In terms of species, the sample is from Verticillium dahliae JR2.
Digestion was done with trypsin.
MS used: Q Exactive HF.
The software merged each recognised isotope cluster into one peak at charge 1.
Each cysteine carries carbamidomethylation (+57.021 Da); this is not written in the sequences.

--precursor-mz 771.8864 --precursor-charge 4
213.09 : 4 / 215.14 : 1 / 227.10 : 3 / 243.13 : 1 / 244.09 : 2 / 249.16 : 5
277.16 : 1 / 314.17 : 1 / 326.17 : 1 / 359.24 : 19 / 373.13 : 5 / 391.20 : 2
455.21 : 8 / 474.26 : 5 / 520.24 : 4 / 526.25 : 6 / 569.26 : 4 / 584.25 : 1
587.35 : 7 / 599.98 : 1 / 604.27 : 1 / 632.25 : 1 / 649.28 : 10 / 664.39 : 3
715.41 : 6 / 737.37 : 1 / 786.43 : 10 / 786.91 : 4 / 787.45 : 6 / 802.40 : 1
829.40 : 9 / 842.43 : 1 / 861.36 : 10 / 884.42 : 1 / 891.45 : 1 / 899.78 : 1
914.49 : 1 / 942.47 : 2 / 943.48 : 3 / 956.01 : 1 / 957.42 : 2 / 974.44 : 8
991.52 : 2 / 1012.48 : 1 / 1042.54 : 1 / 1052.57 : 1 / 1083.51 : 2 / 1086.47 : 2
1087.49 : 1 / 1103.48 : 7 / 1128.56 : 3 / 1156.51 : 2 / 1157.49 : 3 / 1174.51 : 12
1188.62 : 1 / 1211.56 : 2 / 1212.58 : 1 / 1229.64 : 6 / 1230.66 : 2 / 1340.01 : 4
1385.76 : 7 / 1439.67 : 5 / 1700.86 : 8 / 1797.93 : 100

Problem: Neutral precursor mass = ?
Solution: Multiplying (m/z − 1.00728) by 4 gives a neutral mass of 3083.516 Da.

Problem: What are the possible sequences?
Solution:
1) YLNEEPDLEALPEADRPAFQAQLDALR | 99%

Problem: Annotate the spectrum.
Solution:
int PD	213.09
int LE-CO	215.14
int EP	227.10
int LE	243.13
int NE	244.09
a2	249.16
b2	277.16
int LEA	314.17
int PDL	326.17
y3	359.24
int NEE	373.13
b3	391.20
int EPDL	455.21
y4	474.26
b4	520.24
int PDLEA	526.25
int PEADR	569.26
y5	587.35
y16³⁺	599.98
b5-NH3	632.25
b5	649.28
y6	715.41
y7	786.43
y15-NH3²⁺	842.43
b7	861.36
y8	914.49
y17²⁺	956.01
b8-NH3	957.42
b8	974.44
y18²⁺	991.52
b18²⁺	1012.48
b9-NH3	1086.47
b9	1103.48
b10-H2O	1156.51
b10-NH3	1157.49
b10	1174.51
y11	1229.64
y12	1385.76
y15	1700.86
y16	1797.93

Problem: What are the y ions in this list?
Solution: y3, y4, y5, y6, y7, y8, y11, y12, y15, y16, y17 and y18.

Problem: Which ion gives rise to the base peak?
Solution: At m/z 1797.93 the ion is y16, which denotes the last 16 residues (PEADRPAFQAQLDALR), charge 1+.

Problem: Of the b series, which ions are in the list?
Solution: b2, b3, b4, b5, b7, b8, b9, b10 and b18.